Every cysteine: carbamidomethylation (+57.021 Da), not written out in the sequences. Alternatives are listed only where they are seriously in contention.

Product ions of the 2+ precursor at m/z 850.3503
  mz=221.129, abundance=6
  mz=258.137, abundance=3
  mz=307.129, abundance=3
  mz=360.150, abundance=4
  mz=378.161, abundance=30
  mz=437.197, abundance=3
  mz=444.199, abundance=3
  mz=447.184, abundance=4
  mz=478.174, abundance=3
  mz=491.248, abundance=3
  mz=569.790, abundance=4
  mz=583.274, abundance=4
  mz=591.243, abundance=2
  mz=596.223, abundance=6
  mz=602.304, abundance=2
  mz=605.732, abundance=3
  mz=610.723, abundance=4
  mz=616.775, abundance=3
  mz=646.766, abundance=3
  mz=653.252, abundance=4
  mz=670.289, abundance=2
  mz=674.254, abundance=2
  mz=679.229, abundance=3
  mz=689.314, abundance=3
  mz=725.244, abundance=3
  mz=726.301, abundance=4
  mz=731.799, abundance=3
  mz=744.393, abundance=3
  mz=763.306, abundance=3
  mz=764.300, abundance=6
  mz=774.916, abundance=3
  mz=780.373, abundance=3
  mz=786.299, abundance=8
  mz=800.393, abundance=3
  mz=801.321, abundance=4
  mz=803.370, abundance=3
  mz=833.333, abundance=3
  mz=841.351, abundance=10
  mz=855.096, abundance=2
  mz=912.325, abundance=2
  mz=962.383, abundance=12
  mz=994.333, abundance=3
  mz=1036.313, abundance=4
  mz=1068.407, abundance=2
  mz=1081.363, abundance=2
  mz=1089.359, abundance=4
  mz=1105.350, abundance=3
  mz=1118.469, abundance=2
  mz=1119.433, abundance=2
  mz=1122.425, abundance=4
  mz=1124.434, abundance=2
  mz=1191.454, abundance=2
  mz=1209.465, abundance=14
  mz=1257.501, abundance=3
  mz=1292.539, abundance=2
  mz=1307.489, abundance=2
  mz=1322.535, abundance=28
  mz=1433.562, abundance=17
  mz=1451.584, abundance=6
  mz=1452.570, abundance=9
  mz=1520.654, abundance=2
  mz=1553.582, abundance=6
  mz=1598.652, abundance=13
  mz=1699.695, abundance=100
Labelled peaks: 444.199 is y3 | 962.383 is y7 | 1122.425 is y8 | 1209.465 is y9 | 1322.535 is y10 | 1451.584 is y11 | 726.301 is y11 2+ | 1598.652 is y12 | 378.161 is b3 | 491.248 is b4 | 1553.582 is b12 | 583.274 is y4-NH3 | 1191.454 is y9-H2O | 596.223 is y9-H2O 2+ | 653.252 is y10-NH3 2+ | 1433.562 is y11-H2O | 360.150 is b3-H2O | 221.129 is a2 | 841.351 is precursor-H2O 2+ | 1699.695 is precursor
Assignment: TFEISCCSDRHCK
Reliability: 0.99
Formula: C67H106N22O24S3
Calculated mass: 1698.6912 Da
Mass error: -3.1 ppm
Share of listed intensity explained: 66%
Bonds covered: 8 of 12
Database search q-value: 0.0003
Source protein: Sialate O-acetylesterase (Siae, P70665)
Protein's organism: Mus musculus

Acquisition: Source species: Mus musculus. Sample details: material: sperm from caudal epididymis; time: 8 weeks old; multiplexed genotypes: Tmem232 knockout and wild type. The digest was prepared with trypsin. Acquisition was done on timsTOF Pro. The peak lists were processed by MaxQuant, which moves fragments of known charge to their 1+ m/z.